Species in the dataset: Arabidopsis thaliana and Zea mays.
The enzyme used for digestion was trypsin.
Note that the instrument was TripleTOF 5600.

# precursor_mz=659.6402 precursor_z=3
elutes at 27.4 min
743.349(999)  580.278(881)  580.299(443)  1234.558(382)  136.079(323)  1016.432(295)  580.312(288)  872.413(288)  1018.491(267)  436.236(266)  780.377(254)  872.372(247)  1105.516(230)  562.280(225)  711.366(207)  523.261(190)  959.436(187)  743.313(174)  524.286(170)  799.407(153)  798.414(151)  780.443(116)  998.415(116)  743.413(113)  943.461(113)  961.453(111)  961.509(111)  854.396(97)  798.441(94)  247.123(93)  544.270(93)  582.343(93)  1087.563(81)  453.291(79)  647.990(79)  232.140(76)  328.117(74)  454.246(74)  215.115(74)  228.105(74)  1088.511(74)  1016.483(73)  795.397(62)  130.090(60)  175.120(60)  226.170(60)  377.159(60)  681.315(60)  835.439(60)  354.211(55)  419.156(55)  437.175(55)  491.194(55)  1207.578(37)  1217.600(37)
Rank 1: KPQVEESYGSEYGSGFGR, very high, 99%
Chemical formula: C86H125N23O31
Monoisotopic mass: 1975.8912 Da
Mass error: +3.8 ppm
Intensity explained: 68%
Cleavages seen: 14 of 17
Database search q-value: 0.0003
Precursor neutral mass: 1975.899 Da
Order not shown by the fragments: K1-Q3, G15-F16
Peak labels:
743.349(999) [y7]  580.278(881) [y6]  580.299(443) [unassigned]  1234.558(382) [b11]  136.079(323) [immonium Y]  1016.432(295) [y10]  580.312(288) [unassigned]  872.413(288) [unassigned]  1018.491(267) [b9]  436.236(266) [y4]  780.377(254) [b7-H2O]  872.372(247) [y8]  1105.516(230) [b10]  562.280(225) [y6-H2O]  711.366(207) [b6]  523.261(190) [y5]  959.436(187) [y9]  743.313(174) [unassigned]  524.286(170) [unassigned]  799.407(153) [b7+i]  798.414(151) [b7]  780.443(116) [unassigned]  998.415(116) [y10-H2O]  743.413(113) [unassigned]  943.461(113) [b8-H2O]  961.453(111) [b8]  961.509(111) [unassigned]  854.396(97) [y8-H2O]  798.441(94) [unassigned]  247.123(93) [unassigned]  544.270(93) [b10-H2O(2+)]  582.343(93) [b5]  1087.563(81) [unassigned]  453.291(79) [b4]  647.990(79) [unassigned]  232.140(76) [y2]  328.117(74) [unassigned]  454.246(74) [unassigned]  215.115(74) [y2-NH3]  228.105(74) [unassigned]  1088.511(74) [b10-NH3]  1016.483(73) [unassigned]  795.397(62) [unassigned]  130.090(60) [unassigned]  175.120(60) [y1]  226.170(60) [unassigned]  377.159(60) [unassigned]  681.315(60) [unassigned]  835.439(60) [unassigned]  354.211(55) [b3]  419.156(55) [unassigned]  437.175(55) [unassigned]  491.194(55) [unassigned]  1207.578(37) [unassigned]  1217.600(37) [unassigned]